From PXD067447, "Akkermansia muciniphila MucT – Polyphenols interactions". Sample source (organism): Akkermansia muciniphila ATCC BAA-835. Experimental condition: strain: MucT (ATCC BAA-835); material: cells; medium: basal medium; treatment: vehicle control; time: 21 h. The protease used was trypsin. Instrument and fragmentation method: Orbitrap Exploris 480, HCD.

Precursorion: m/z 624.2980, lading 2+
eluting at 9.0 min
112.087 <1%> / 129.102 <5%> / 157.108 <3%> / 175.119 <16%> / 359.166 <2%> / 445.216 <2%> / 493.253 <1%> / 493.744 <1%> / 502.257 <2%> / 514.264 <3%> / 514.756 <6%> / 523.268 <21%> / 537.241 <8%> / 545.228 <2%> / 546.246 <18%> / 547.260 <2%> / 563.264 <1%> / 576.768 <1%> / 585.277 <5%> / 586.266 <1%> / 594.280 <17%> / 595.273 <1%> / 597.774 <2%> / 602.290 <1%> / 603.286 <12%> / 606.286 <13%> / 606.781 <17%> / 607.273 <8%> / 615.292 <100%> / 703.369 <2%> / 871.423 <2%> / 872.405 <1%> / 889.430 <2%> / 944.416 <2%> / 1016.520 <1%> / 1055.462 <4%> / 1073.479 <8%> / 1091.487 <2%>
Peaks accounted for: 112.087 imm R-NH3 | 157.108 y1-H2O+ | 175.119 y1+ | 359.166 b3+ | 445.216 y7++ | 514.264 y8-H2O++ | 514.756 y8-NH3++ | 523.268 y8++ | 537.241 b9++ | 545.228 b5+ | 547.260 y4+ | 615.292 precursor-H2O++ | 703.369 y5+ | 871.423 y7-H2O+ | 872.405 y7-NH3+ | 889.430 y7+ | 944.416 b8+ | 1055.462 b9-H2O+ | 1073.479 b9+
ID: SDRGERWGER
Conf.: almost certain, 99%
Other possibilities: none close
Modifications: none; Calculated monoisotopic mass: 1246.5803 Da; Taxon: Akkermansia muciniphila; Measured neutral mass: 1246.581 Da; Order not fixed by the main ion series: S1-D2, G4-E5, W7-G8